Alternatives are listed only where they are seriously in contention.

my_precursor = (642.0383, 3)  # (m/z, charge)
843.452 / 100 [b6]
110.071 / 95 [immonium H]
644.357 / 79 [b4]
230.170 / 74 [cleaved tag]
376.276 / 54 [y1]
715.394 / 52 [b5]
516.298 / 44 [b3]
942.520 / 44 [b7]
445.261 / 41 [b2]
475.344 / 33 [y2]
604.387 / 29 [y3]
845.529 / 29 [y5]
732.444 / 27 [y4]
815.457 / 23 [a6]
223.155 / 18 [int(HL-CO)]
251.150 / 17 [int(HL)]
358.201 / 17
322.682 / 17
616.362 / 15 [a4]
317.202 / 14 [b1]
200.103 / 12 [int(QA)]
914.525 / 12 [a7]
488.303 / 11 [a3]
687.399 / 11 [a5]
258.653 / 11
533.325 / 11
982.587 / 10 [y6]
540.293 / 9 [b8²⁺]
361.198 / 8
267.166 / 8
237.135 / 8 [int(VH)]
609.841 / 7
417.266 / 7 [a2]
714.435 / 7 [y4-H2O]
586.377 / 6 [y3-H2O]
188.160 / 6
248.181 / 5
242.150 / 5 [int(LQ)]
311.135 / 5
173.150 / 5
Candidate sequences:
  [+229.1629]-SQAQAQVHLQEVK[+229.1629] (prob. 0.99)
Mods: a TMT 6/10/11-plex tag on the N-terminus and a TMT 6/10/11-plex tag on K13; Chemical formula: C78[13C]8H144N22[15N]2O25; Monoisotopic mass: 1923.0944 Da; Precursor error: -0.7 ppm; Share of listed intensity explained: 90%; Cleavages seen: 12 of 12; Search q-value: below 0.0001; Precursor neutral mass: 1923.093 Da; Order taken from the database: none

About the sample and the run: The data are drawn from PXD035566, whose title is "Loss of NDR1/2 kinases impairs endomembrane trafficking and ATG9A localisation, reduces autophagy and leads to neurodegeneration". The sample is from Mus musculus. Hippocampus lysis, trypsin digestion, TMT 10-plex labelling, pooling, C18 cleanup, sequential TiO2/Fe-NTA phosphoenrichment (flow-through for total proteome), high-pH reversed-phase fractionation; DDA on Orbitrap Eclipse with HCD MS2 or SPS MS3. Sample conditions: strain: C57BL/6J background; material: hippocampus; time: postnatal day 20; extract: total proteome (phospho-enrichment flow-through), high-pH reversed-phase fraction; tmt mix: 5 control and 5 Ndr1/2 double knockout hippocampi; fraction: high-pH fraction 4. The proteins were cleaved with trypsin. Fragmentation: HCD; instrument: Orbitrap Eclipse.